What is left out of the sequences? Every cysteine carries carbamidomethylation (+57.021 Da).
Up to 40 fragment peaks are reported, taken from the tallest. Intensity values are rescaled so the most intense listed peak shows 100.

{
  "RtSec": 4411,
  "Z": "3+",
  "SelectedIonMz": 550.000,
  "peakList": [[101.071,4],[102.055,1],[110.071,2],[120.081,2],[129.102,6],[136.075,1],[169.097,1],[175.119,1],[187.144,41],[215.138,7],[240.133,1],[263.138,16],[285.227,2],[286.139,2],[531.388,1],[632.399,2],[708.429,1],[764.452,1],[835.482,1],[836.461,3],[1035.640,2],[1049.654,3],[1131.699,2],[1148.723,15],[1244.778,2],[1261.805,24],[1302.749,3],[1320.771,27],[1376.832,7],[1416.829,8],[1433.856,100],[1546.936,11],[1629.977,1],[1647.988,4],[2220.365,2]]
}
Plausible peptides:
* TLGDIVYKRVSKRI, probability 90%
Calculated mass: 1646.9832 Da | Share of listed intensity explained: 79% | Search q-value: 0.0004 | Source protein: Fatty acid-binding protein, liver (Fabp1, P12710) | Protein positions: 114-127 | Taxon: Mus musculus
Fragment annotation:
* 136.075 = immonium Y
* 187.144 = a2
* 215.138 = b2
* 263.138 = int. VY
* 286.139 = int. LGD
* 708.429 = y12-H2O²⁺
* 1049.654 = y8
* 1131.699 = y9-NH3
* 1148.723 = y9
* 1244.778 = y10-NH3
* 1261.805 = y10
* 1376.832 = y11
* 1416.829 = y12-NH3
* 1433.856 = y12
* 1546.936 = y13
* 1647.988 = precursor

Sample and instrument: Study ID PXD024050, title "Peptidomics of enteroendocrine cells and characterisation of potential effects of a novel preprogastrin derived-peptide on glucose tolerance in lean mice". The sample analysed here came from Mus musculus. The workflow contained no protease digestion step. Run on Q Exactive.